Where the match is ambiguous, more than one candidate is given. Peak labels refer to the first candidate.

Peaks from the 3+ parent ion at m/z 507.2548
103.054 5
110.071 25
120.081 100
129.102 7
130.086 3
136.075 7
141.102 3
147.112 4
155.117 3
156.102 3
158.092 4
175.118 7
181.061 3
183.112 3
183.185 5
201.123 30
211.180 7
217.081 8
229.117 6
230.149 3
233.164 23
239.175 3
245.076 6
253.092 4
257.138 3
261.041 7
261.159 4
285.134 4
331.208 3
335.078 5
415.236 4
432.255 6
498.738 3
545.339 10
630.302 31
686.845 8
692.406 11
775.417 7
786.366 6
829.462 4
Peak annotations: 175.118 = y1, 331.208 = y3, 432.255 = y4, 545.339 = y5, 692.406 = y6, 829.462 = y7, 415.236 = y7^2, 630.302 = y11^2, 686.845 = y12^2, 261.159 = b2, 158.092 = y1-17, 233.164 = a2, 201.123 = int. LD-28, 217.081 = int. DE-28, 229.117 = int. LD, 245.076 = int. DE, 253.092 = int. DH, 257.138 = int. HF-28, 285.134 = int. HF, 110.071 = immonium H, 120.081 = immonium F
Suggested sequence: FLDEADHFLTGVR
Conf.: 99%
PTMs: none | Molecular formula: C69H102N18O21 | Matched intensity: 78% | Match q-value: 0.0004 | Taxon: Brugia malayi | Order not fixed by the main ion series: D3-D6, G11-V12

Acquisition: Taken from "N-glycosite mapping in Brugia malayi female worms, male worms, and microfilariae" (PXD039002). Taxon: Brugia malayi. Conditions of this sample: material: whole worms; time: adult female; treatment: PNGase F deglycosylation in 18O water; extract: total tryptic peptides (no enrichment). The protein sample was treated with trypsin for digestion. Run on Q Exactive, fragmented with HCD.